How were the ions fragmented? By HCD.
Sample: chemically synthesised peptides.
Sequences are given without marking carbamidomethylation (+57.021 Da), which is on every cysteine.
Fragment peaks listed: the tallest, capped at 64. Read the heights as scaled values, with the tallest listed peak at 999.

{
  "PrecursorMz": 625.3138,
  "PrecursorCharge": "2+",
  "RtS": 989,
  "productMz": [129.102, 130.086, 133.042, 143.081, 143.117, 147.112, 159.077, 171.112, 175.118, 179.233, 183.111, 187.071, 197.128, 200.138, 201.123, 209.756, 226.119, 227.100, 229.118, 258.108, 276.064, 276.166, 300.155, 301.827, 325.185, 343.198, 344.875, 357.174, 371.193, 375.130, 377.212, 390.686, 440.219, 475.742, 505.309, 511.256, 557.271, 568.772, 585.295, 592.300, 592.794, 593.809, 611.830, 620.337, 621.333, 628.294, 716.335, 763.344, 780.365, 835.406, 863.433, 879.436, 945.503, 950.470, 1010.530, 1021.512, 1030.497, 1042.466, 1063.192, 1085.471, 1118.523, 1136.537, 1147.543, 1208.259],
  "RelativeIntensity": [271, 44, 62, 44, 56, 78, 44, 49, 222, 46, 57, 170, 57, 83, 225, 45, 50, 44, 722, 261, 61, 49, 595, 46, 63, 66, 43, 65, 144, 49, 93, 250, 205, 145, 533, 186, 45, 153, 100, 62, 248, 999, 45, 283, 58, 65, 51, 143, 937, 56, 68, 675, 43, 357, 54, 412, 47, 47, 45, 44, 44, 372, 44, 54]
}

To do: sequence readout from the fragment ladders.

The precursor is at m/z 625.3138, its charge is 2+, and its neutral mass is 1248.613 Da.

y ladder as read from the C-terminus, with water plus a proton (19.018) as the base:
y1 175.118: +156.100 = R
y2 276.166: +101.048 = T
y3 377.212: +101.046 = T
y4 505.309: +128.097 = K
y5 620.337: +115.028 = D
y6 780.365: +160.028 = C(+57.02)
y7 879.436: +99.071 = V
y8 950.470: +71.034 = A
y9 1021.512: +71.042 = A
y10 1136.537: +115.025 = D
MH+ minus the last y ion: 113.08 = L/I

b ladder, starting at 1.007 for a proton, read from the N-terminus:
b2 229.118: +228.111 = a gap consistent with D + L/I, or E + V, or M + P
b3 300.155: +71.037 = A
b4 371.193: +71.038 = A

This spectrum was matched to IDAAVCDKTTR, which has a computed mass of 1248.613 Da. The ladders do not distinguish L from I.

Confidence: 99%
Ion assignments: 133.042 immonium C(cam), 143.081 internal-AA, 143.117 internal-AV-CO, 159.077 internal-DA-CO, 171.112 internal-AV, 175.118 y1, 187.071 internal-DA, 201.123 a2, 229.118 b2, 258.108 internal-DAA, 276.064 internal-CD, 276.166 y2, 300.155 b3, 343.198 a4, 357.174 internal-DAAV, 371.193 b4, 375.130 internal-VCD, 377.212 y3, 390.686 y6 2+, 440.219 y7 2+, 475.742 y8 2+, 505.309 y4, 511.256 y9 2+, 568.772 y10 2+, 620.337 y5, 763.344 y6-NH3, 780.365 y6, 879.436 y7, 950.470 y8, 1021.512 y9, 1118.523 y10-H2O, 1136.537 y10